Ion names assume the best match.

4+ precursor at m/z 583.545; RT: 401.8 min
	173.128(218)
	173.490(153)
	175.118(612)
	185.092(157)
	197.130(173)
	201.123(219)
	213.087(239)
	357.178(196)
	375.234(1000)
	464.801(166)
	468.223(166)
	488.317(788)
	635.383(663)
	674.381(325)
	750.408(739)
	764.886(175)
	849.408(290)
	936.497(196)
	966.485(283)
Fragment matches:
375.234  y3
488.317  y4
750.408  y6
635.383  y5
175.118  y1
213.087  internal DP
201.123  internal VT
173.128  internal VT-CO
936.497  y7
185.092  internal DP-CO
Peptide call: NPVTHLKDPDMFWDFISLR (prob. 0.90)
Modified residues: none | Monoisotopic mass: 2330.1518 Da | Intensity explained: 71% | Protein: Catalase (TRIADDRAFT_63434, B3SC13) | Residues: 169-187 | Neutral mass: 2330.151 Da

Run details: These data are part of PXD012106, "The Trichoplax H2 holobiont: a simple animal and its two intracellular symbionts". The sample is from Trichoplax sp. H2. Recorded for this sample: material: whole animals. Proteolytic enzyme: trypsin. The spectra come from Q Exactive, and fragmentation was by HCD.